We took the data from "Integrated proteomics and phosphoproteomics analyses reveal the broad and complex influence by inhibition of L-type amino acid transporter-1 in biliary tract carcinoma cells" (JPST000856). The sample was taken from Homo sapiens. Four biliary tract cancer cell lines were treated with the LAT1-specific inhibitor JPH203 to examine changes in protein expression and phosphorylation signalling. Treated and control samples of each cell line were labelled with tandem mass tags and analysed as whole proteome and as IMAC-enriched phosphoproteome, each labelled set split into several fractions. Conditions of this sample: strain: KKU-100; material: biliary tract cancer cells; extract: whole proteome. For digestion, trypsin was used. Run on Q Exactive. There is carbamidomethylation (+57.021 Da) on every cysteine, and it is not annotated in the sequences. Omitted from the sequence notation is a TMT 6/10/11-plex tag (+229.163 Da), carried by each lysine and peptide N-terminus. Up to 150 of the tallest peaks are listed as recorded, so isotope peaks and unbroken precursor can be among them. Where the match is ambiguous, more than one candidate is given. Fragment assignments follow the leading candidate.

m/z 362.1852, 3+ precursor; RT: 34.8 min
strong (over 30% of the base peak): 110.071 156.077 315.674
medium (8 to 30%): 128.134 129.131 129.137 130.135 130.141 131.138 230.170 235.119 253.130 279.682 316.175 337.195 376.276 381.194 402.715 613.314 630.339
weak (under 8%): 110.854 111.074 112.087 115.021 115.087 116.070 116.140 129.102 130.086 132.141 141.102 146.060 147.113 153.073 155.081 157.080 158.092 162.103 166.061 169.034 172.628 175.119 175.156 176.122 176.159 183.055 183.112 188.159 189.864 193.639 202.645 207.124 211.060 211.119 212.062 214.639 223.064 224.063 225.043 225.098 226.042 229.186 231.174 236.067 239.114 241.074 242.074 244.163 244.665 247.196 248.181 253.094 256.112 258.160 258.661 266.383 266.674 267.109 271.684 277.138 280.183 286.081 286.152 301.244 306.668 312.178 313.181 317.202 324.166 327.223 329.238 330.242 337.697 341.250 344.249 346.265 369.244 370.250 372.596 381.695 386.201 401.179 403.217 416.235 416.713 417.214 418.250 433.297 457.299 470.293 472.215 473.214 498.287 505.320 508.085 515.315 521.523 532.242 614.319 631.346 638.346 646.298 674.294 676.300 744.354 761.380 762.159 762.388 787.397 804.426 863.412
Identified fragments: 156.077 -> y1 +H; 253.130 -> y2 +P; 324.166 -> y3 +A; 193.639 -> b1^2 +R; 515.315 -> b2 +E; 258.160 -> b2^2; 630.339 -> b3 +D; 315.674 -> b3^2; 761.380 -> b4 +M; 381.194 -> b4^2; 416.713 -> b5^2 +A; 235.119 -> y2-H2O; 498.287 -> b2-NH3; 613.314 -> b3-NH3; 306.668 -> b3-H2O^2; 744.354 -> b4-NH3; 110.071 -> imm(H); 112.087 -> imm(R-NH3); 230.170 -> cleaved tag; 128.134 -> tag reporter; 129.131 -> tag reporter; 129.137 -> tag reporter; 130.135 -> tag reporter; 130.141 -> tag reporter; 131.138 -> tag reporter; 111.074 -> imm(H) isotope; 132.141 -> tag reporter isotope; 157.080 -> y1 isotope; 231.174 -> cleaved tag isotope; 258.661 -> b2^2 isotope; 316.175 -> b3^2 isotope; 381.695 -> b4^2 isotope; 417.214 -> b5^2 isotope; 614.319 -> b3-NH3 isotope; 631.346 -> b3 isotope; 762.388 -> b4 isotope
Putative peptide: REDMAPH
Conf.: near certain, 98%
Lower-ranked matches: none
Mods: only the fixed ones
Monoisotopic mass: 1083.5334 Da
Mass error: +0.3 ppm
Intensity explained: 67%
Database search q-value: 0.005
Termini: one end was not made by the enzyme